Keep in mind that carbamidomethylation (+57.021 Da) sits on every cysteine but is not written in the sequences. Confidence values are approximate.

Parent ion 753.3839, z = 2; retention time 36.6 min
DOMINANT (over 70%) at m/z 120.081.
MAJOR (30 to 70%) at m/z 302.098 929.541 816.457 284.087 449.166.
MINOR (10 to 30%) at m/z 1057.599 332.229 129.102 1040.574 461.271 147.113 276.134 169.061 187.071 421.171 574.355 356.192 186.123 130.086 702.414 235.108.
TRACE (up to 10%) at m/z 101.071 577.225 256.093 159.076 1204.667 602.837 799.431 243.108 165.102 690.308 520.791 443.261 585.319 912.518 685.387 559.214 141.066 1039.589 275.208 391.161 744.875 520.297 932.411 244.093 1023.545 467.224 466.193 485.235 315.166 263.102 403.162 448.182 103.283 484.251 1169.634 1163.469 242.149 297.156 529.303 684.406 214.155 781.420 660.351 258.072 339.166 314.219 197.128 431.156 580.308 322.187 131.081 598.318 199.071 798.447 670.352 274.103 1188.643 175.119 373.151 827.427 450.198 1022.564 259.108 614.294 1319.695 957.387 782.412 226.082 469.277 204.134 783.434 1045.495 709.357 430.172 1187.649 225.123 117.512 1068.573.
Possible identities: {"(fo)-GTDFQLNQLEGKK": "85%", "something else": "15%"}
Chemical formula: C65H104N18O23 | Calculated monoisotopic mass: 1504.7522 Da | Explained intensity: 88% | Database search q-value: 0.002 | Precursor neutral mass: 1504.753 Da
What each peak is: 147.113 (y1+); 275.208 (y2+); 332.229 (y3+); 461.271 (y4+); 574.355 (y5+); 702.414 (y6+); 816.457 (y7+); 929.541 (y8+); 1057.599 (y9+); 529.303 (y9++); 1204.667 (y10+); 602.837 (y10++); 1319.695 (y11+); 660.351 (y11++); 187.071 (b2+); 302.098 (b3+); 449.166 (b4+); 577.225 (b5+); 690.308 (b6+); 932.411 (b8+); 1045.495 (b9+); 129.102 (y1-H2O+); 130.086 (y1-NH3+); 314.219 (y3-H2O+); 443.261 (y4-H2O+); 684.406 (y6-H2O+); 685.387 (y6-NH3+); 798.447 (y7-H2O+); 799.431 (y7-NH3+); 912.518 (y8-NH3+); 1039.589 (y9-H2O+); 1040.574 (y9-NH3+); 520.297 (y9-H2O++); 520.791 (y9-NH3++); 1187.649 (y10-NH3+); 169.061 (b2-H2O+); 284.087 (b3-H2O+); 431.156 (b4-H2O+); 559.214 (b5-H2O+); 159.076 (a2+); 274.103 (a3+); 421.171 (a4+); 744.875 (prec-NH3++); 186.123 (internal-GK); 214.155 (internal-QL-CO); 235.108 (internal-DF-CO); 242.149 (internal-QL); 243.108 (internal-NQ); 263.102 (internal-DF); 276.134 (internal-FQ); 297.156 (internal-EGK-H2O); 315.166 (internal-EGK); 356.192 (internal-QLN); 391.161 (internal-DFQ); 469.277 (internal-LNQL); 484.251 (internal-QLNQ); 485.235 (internal-NQLE); 101.071 (immonium Q); 120.081 (immonium F); 1188.643 (y10-NH3+ iso1)

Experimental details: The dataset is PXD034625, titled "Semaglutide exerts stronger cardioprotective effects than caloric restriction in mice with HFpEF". Taxonomy: Mus musculus. Conditions of this sample: material: blood plasma. The enzyme used for digestion was trypsin. Fragmentation | HCD.